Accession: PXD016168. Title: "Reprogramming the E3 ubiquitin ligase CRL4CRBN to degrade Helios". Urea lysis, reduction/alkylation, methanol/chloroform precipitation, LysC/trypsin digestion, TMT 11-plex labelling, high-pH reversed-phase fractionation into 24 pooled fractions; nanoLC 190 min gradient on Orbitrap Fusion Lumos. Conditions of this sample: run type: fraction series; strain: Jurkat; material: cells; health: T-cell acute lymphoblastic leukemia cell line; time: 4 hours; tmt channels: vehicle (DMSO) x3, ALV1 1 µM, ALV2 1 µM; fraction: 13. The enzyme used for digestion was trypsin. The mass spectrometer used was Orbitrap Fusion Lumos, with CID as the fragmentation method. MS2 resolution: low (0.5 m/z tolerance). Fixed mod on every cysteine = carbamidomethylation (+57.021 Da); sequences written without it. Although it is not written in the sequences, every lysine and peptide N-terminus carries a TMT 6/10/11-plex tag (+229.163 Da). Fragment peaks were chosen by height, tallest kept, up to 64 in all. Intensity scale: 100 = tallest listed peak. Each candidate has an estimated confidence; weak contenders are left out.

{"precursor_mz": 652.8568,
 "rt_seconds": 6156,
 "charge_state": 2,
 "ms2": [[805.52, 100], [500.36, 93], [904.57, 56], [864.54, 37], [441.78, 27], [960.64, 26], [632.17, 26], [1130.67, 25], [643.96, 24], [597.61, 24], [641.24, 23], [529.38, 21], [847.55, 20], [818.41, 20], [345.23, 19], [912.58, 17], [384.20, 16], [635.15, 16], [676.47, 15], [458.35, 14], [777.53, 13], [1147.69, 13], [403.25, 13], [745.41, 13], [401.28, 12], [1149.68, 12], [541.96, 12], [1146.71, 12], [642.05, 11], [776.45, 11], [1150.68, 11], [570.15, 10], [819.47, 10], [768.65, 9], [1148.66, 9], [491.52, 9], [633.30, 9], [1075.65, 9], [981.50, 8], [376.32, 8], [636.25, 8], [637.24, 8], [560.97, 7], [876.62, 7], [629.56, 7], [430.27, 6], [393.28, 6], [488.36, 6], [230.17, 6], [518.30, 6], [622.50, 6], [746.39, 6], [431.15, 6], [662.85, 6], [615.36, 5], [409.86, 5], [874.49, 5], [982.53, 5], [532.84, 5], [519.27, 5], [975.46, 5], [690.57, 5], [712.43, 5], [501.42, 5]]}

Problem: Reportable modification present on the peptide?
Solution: No modifications to list.

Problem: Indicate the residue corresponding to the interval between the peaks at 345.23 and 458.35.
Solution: The spacing of 113.12 matches leucine or isoleucine (L/I), whose residue mass is 113.08.

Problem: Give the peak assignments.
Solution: 401.28 = y3 | 500.36 = y4 | 776.45 = y6 | 847.55 = y7 | 960.64 = y8 | 345.23 = b1 | 458.35 = b2 | 529.38 = b3 | 676.47 = b4 | 805.52 = b5 | 904.57 = b6 | 1130.67 = b8 | 384.20 = y3-17 | 430.27 = a2 | 777.53 = a5 | 876.62 = a6 | 643.96 = prec-18^2

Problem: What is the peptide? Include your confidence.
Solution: DLAFEVPER
Match probability: 0.99

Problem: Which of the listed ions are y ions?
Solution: y3, y4, y6, y7 and y8.

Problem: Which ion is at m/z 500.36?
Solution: m/z 500.36 is due to y4, that is, the last 4 residues (VPER), charge 1+.